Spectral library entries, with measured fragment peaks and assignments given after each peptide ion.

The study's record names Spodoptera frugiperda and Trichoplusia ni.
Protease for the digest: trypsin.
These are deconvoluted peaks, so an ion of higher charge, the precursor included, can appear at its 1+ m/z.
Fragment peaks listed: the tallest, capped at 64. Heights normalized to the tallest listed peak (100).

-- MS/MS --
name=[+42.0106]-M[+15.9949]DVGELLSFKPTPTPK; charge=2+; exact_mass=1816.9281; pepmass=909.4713
# mass/charge | Rel. Int. | label
128.388 | 4 | 
129.102 | 7 | y1-H2O
147.882 | 4 | 
163.642 | 4 | 
169.493 | 4 | 
187.108 | 18 | 
190.053 | 44 | b1
244.166 | 46 | y2
270.083 | 5 | 
300.156 | 6 | internal GEL
305.079 | 64 | b2
312.154 | 6 | 
340.150 | 9 | b3-CH4SO
376.154 | 30 | a3
395.267 | 6 | 
395.770 | 6 | 
401.166 | 8 | internal DVGE
404.149 | 41 | b3
424.256 | 6 | y4-H2O
461.170 | 36 | b4
485.114 | 6 | 
526.211 | 5 | b5-CH4SO
590.214 | 22 | b5
622.357 | 6 | y6-H2O
640.370 | 38 | y6
703.296 | 8 | b6
768.470 | 7 | y7
915.531 | 26 | y8
1002.565 | 45 | y9
1115.646 | 66 | y10
1228.726 | 35 | y11
1240.655 | 6 | 
1414.792 | 100 | y13
1780.865 | 6 | 
Reliability: 99%

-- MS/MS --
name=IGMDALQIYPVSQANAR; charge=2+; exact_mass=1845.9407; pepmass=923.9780
# mass/charge | Rel. Int. | label
121.684 | 1 | 
123.500 | 2 | 
136.094 | 2 | 
142.765 | 2 | 
158.046 | 3 | 
161.075 | 3 | internal GM-CO
175.120 | 4 | y1
178.210 | 6 | 
185.129 | 4 | internal AL
189.071 | 3 | internal GM
190.575 | 2 | 
193.493 | 2 | 
213.160 | 2 | 
241.084 | 4 | 
242.150 | 3 | internal LQ
258.091 | 2 | 
259.093 | 15 | 
276.103 | 10 | 
276.413 | 2 | 
287.089 | 11 | 
300.156 | 3 | internal DAL
304.099 | 8 | internal GMD
342.882 | 2 | 
343.177 | 4 | y3-NH3
355.237 | 7 | internal LQI
371.179 | 3 | 
375.134 | 4 | internal GMDA
398.215 | 2 | 
416.130 | 23 | 
417.185 | 4 | b4
460.226 | 8 | a5
482.890 | 2 | 
488.220 | 10 | b5
515.201 | 10 | 
556.280 | 3 | 
586.239 | 10 | 
601.307 | 3 | b6
615.019 | 3 | 
618.342 | 3 | 
646.333 | 7 | y6
711.361 | 3 | b7-H2O
729.358 | 5 | b7
797.475 | 3 | 
806.855 | 3 | 
842.447 | 80 | b8
988.485 | 4 | b9-NH3
1005.511 | 100 | b9
1118.592 | 43 | y10
1119.610 | 17 | 
1183.478 | 5 | 
1229.631 | 8 | y11-NH3
1246.655 | 59 | y11
1298.528 | 4 | 
1299.520 | 5 | 
1359.738 | 27 | y12
Reliability: 99%

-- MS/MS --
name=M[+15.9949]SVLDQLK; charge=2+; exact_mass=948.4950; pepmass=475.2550
# mass/charge | Rel. Int. | label
120.081 | 8 | 
129.102 | 12 | y1-H2O
130.086 | 7 | y1-NH3
136.075 | 10 | 
141.102 | 16 | 
147.113 | 15 | y1
169.098 | 7 | 
171.076 | 3 | b2-CH4SO
173.128 | 3 | 
175.119 | 11 | 
197.092 | 2 | 
200.103 | 2 | 
201.123 | 8 | 
207.081 | 14 | a2
235.075 | 19 | b2
239.114 | 6 | 
242.150 | 3 | internal QL
244.093 | 8 | internal DQ
246.157 | 24 | 
246.183 | 2 | 
253.093 | 3 | 
255.144 | 7 | 
260.196 | 9 | y2
272.171 | 3 | 
288.204 | 8 | 
308.687 | 4 | y5²⁺
310.177 | 6 | 
316.133 | 3 | b3-H2O
334.144 | 16 | b3
352.196 | 8 | 
357.178 | 17 | internal LDQ
367.134 | 2 | 
371.234 | 13 | y3-NH3
376.162 | 3 | 
388.257 | 10 | y3
392.732 | 7 | y7-H2O²⁺
465.285 | 13 | 
466.273 | 3 | 
466.746 | 8 | prec-NH3²⁺
470.313 | 11 | 
480.220 | 9 | 
489.243 | 8 | 
503.283 | 44 | y4
518.310 | 3 | 
536.321 | 21 | 
553.346 | 6 | 
571.355 | 27 | 
576.275 | 43 | 
588.339 | 3 | 
613.369 | 9 | 
614.370 | 23 | 
616.368 | 100 | y5
627.258 | 3 | 
664.377 | 13 | 
689.361 | 23 | 
715.437 | 38 | y6
735.413 | 7 | 
741.296 | 11 | 
760.394 | 14 | 
761.383 | 4 | 
802.467 | 28 | y7
812.451 | 27 | 
837.421 | 3 | 
885.508 | 19 | 
Reliability: 99%

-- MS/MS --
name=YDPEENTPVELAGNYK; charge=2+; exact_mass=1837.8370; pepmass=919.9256
# mass/charge | Rel. Int. | label
120.459 | 1 | 
129.102 | 1 | y1-H2O
136.076 | 11 | Y immonium
136.086 | 2 | 
144.176 | 1 | 
147.113 | 5 | y1
169.134 | 2 | 
178.211 | 7 | 
199.107 | 15 | internal TP
206.385 | 1 | 
216.102 | 1 | 
227.103 | 29 | internal PE
251.102 | 3 | a2
259.092 | 2 | internal EE
275.277 | 2 | 
279.408 | 2 | 
302.253 | 1 | 
310.175 | 9 | y2
326.172 | 6 | internal PVE
327.128 | 2 | internal ENT-H2O
342.130 | 3 | internal DPE
345.142 | 1 | internal ENT
356.146 | 26 | internal PEE
424.219 | 3 | y3
439.255 | 3 | internal PVEL
470.187 | 15 | internal PEEN
471.177 | 3 | 
481.242 | 20 | y4
539.653 | 2 | 
552.276 | 19 | y5
553.212 | 7 | 
571.235 | 7 | internal PEENT
634.238 | 3 | b5
664.340 | 2 | 
665.360 | 17 | y6
681.351 | 2 | 
767.368 | 2 | 
776.394 | 3 | y7-H2O
794.408 | 18 | y7
827.416 | 2 | 
844.418 | 2 | 
893.472 | 3 | y8
896.406 | 3 | 
972.495 | 4 | 
974.516 | 2 | 
990.525 | 100 | y9
1074.541 | 3 | y10-NH3
1091.573 | 20 | y10
1187.594 | 5 | y11-H2O
1189.573 | 2 | 
1205.614 | 18 | y11
1207.636 | 2 | 
1317.648 | 5 | y12-NH3
1318.629 | 2 | 
1334.641 | 12 | y12
1335.673 | 14 | 
1417.173 | 2 | 
1463.708 | 6 | y13
1543.744 | 24 | y14-NH3
1560.757 | 17 | y14
Reliability: 99%

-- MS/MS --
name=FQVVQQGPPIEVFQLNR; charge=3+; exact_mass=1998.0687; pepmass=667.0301
# mass/charge | Rel. Int. | label
120.081 | 15 | F immonium
127.087 | 3 | internal GP-CO
155.082 | 3 | internal GP
165.103 | 8 | 
175.119 | 5 | y1
183.149 | 5 | 
228.135 | 5 | internal QV
257.125 | 3 | internal QQ
259.108 | 5 | b2-NH3
276.135 | 41 | b2
280.203 | 4 | 
289.162 | 7 | y2
308.197 | 3 | internal PPI
327.203 | 4 | internal QVV
337.224 | 3 | 
340.189 | 5 | internal PIE
356.191 | 3 | internal VQQ
375.203 | 28 | b3
402.246 | 14 | y3
437.241 | 10 | internal PPIE
446.276 | 3 | a4
448.256 | 3 | 
474.272 | 12 | b4
476.254 | 3 | 
494.265 | 5 | 
503.258 | 2 | 
512.287 | 3 | 
513.282 | 5 | y4-NH3
530.305 | 21 | y4
536.312 | 3 | internal PPIEV
585.306 | 3 | b5-NH3
593.333 | 3 | 
602.331 | 15 | b5
604.307 | 4 | 
619.355 | 5 | 
622.319 | 4 | 
642.327 | 4 | 
660.350 | 5 | y5-NH3
671.315 | 3 | 
677.374 | 54 | y5
730.389 | 11 | b6
750.375 | 3 | 
759.416 | 4 | y6-NH3
769.403 | 3 | b7-H2O
770.379 | 3 | b7-NH3
770.388 | 9 | 
776.443 | 43 | y6
787.411 | 54 | b7
849.441 | 3 | 
867.449 | 3 | 
884.465 | 10 | b8
887.470 | 9 | y7-H2O
905.485 | 79 | y7
1018.569 | 23 | y8
1096.609 | 3 | 
1098.599 | 6 | y9-NH3
1115.623 | 100 | y9
1195.654 | 4 | y10-NH3
1212.676 | 64 | y10
1223.642 | 4 | b11
1269.695 | 18 | y11
1379.747 | 4 | y12-H2O
1397.751 | 4 | y12
1507.805 | 6 | y13-H2O
Reliability: 99%

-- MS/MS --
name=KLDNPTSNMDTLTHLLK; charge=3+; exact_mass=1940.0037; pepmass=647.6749
# mass/charge | Rel. Int. | label
120.081 | 16 | 
129.066 | 34 | 
129.102 | 36 | y1-H2O
130.086 | 27 | y1-NH3
136.076 | 11 | 
147.113 | 32 | y1
155.081 | 11 | 
171.112 | 11 | 
200.103 | 26 | 
260.197 | 10 | y2
312.674 | 8 | 
329.150 | 9 | 
335.182 | 9 | b6²⁺
352.201 | 8 | 
369.697 | 9 | b7-H2O²⁺
373.283 | 13 | y3
377.205 | 10 | 
419.202 | 8 | 
426.717 | 8 | b8-H2O²⁺
454.228 | 13 | b4-NH3
471.259 | 29 | b4
479.699 | 10 | 
510.341 | 15 | y4
579.298 | 10 | 
605.285 | 9 | 
608.269 | 10 | 
609.782 | 9 | 
611.383 | 59 | y5
623.953 | 11 | 
639.301 | 11 | 
642.320 | 11 | 
681.363 | 12 | 
687.661 | 10 | 
724.470 | 12 | y6
725.346 | 11 | 
726.366 | 41 | 
738.390 | 10 | 
751.824 | 10 | 
776.350 | 9 | b14-NH3²⁺
784.872 | 16 | b14²⁺
798.371 | 32 | 
806.879 | 31 | 
807.372 | 46 | 
825.518 | 45 | y7
849.381 | 16 | 
853.394 | 16 | b8-NH3
862.384 | 12 | 
870.427 | 75 | b8
871.403 | 57 | 
871.892 | 46 | 
882.450 | 15 | 
884.400 | 12 | 
898.414 | 13 | 
906.910 | 14 | 
907.425 | 10 | 
926.434 | 15 | 
926.921 | 15 | 
940.549 | 99 | y8
1116.500 | 11 | b10
1185.639 | 11 | y10
1218.544 | 11 | 
1298.643 | 11 | 
1299.674 | 13 | 
1869.857 | 100 | 
Reliability: 99%